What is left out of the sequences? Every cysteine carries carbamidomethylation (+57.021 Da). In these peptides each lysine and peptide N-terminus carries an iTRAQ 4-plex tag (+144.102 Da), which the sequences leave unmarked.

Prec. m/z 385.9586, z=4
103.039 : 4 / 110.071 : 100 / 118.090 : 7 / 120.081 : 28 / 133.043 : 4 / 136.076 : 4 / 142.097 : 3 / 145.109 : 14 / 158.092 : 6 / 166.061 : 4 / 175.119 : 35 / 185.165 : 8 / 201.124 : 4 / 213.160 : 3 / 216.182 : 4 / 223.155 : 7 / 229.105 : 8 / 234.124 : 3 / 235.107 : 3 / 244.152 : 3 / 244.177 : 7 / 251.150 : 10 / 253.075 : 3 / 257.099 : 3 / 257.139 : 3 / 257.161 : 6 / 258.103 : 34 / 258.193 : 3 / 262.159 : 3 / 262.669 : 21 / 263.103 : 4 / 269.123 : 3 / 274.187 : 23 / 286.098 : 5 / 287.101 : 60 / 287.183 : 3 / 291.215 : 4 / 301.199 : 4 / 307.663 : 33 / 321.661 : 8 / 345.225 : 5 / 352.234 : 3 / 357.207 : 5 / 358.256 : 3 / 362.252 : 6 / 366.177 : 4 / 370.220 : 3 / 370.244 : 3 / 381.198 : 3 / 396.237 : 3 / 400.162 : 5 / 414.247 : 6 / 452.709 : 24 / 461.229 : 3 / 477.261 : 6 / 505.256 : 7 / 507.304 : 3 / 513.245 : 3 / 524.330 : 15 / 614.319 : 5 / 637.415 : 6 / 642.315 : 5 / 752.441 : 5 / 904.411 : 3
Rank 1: VTCHFDIHLVR
How sure: 0.99
Formula: C66[13C]3H109N20[15N]O17S | Calculated mass: 1539.8102 Da | Precursor error: -3.2 ppm | Intensity explained: 62% | Bonds covered: 9 of 10 | Measured neutral mass: 1539.805 Da | Order not fixed by the main ion series: H8-L9
Annotated peaks:
110.071,immonium H
120.081,immonium F
133.043,immonium C(cam)
145.109,whole tag
158.092,y1-NH3
175.119,y1
185.165,int LV-CO
213.160,int LV
216.182,a1
223.155,int IH-CO
235.107,int FD-CO
244.177,b1
251.150,int IH
257.161,y2-NH3
262.669,y4 2+
263.103,int FD
274.187,y2
321.661,b4 2+
345.225,b2
366.177,int DIH
370.244,y3-NH3
400.162,int HFD
452.709,b6 2+
477.261,a3
505.256,b3
507.304,y4-NH3
513.245,int HFDI
524.330,y4
614.319,a4
637.415,y5
642.315,b4
752.441,y6
904.411,b6

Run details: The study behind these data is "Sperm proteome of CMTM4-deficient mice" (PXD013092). Organism of origin: Mus musculus. Conditions of this sample: material: sperm; itraq mix: Cmtm4 knockout and wild type. The digesting enzyme was trypsin. Acquisition instrument: Q Exactive.